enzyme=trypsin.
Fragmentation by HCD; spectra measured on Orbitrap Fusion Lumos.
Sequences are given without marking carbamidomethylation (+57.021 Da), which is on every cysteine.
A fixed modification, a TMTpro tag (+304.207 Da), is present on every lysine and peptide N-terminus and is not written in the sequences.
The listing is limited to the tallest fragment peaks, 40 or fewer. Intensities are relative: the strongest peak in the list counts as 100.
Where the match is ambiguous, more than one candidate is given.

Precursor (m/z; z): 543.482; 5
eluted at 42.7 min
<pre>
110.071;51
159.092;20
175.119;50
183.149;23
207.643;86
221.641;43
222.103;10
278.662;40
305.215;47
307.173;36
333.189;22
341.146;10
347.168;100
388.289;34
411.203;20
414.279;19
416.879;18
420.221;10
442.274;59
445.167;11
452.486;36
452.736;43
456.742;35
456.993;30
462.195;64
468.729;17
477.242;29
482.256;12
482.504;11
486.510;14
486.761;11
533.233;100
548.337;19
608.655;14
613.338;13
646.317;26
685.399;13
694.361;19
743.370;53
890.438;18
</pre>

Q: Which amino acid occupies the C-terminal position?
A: Arginine, i.e. R.

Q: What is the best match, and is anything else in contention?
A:
- HNGPENWHKDFPIAN[Deamidated]GDR (99%)

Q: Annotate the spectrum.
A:
mz,ion
175.12,y1
347.17,y3
462.20,y4
533.23,y5
646.32,y6
743.37,y7
890.44,y8
442.27,b1
221.64,b1++
278.66,b2++
613.34,b3
307.17,b3++
420.22,b5++
477.24,b6++
608.66,b10+++
445.17,y4-NH3
468.73,b6-NH3++
414.28,a1
341.15,internal PEN
548.34,internal KD
685.40,internal HKD
110.07,imm. H
159.09,imm. W
305.22,intact tag